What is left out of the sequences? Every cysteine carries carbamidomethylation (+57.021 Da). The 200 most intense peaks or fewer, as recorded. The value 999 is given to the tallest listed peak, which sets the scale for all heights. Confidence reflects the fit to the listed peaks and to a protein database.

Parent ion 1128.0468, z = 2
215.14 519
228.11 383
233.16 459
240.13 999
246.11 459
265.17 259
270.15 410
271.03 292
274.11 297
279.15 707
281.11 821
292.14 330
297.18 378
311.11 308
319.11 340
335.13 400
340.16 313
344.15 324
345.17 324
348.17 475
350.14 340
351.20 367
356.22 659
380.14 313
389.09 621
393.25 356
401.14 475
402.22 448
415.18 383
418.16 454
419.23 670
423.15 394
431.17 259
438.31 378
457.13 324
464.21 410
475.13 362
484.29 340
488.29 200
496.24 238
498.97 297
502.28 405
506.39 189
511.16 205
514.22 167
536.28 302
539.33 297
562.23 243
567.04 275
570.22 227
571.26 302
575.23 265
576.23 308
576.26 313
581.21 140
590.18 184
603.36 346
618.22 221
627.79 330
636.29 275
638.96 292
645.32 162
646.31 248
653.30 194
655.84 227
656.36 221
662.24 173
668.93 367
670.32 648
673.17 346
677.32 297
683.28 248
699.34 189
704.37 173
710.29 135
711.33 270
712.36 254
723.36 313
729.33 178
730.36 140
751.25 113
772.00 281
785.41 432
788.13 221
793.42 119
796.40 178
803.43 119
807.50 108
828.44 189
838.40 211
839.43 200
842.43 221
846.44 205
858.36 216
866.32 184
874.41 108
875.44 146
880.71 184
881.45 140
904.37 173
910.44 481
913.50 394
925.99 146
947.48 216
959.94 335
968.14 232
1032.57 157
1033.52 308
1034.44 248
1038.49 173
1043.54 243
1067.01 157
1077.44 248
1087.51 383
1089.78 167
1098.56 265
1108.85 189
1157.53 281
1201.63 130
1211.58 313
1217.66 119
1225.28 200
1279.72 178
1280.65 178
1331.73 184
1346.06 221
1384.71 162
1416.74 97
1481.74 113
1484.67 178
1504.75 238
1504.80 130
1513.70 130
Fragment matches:
y3 419.23
y5 653.30
y8 910.44
b4 345.17
b6 575.23
y3-NH3 402.22
y5-NH3 636.29
y8-CH4SO 846.44
y13-CH4SO 1416.74
b3-H2O 240.13
b7-H2O 670.32
Match: GTVSDDISSLLQESLGSM[Oxidation]PFR
How sure: 0.90
Alternative assignments: n/a
Modifications: oxidation on M18
Cleavages seen: 5 of 20
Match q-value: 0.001
Order not shown by the fragments: G1-S4, I7-E13, S14-G16, S17-M18, P19-R21

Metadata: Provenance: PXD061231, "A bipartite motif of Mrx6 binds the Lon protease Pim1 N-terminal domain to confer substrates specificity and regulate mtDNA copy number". Sample from Saccharomyces cerevisiae. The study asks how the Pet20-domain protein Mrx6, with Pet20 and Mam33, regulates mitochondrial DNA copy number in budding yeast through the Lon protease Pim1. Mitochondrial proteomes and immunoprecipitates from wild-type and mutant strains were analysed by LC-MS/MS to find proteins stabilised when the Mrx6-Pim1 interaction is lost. Isolated mitochondria solubilised in urea/thiourea, reduced, alkylated, trypsin digested (or on-bead digestion after immunoprecipitation), C18 stage-tip desalting; nano-LC C18 90 min gradient on Impact II Q-TOF, data-dependent top-18 MS/MS. Recorded for this sample: material: mitochondria. The protease used was trypsin. Instrument for these spectra: impact II. These are deconvoluted peaks, so an ion of higher charge, the precursor included, can appear at its 1+ m/z.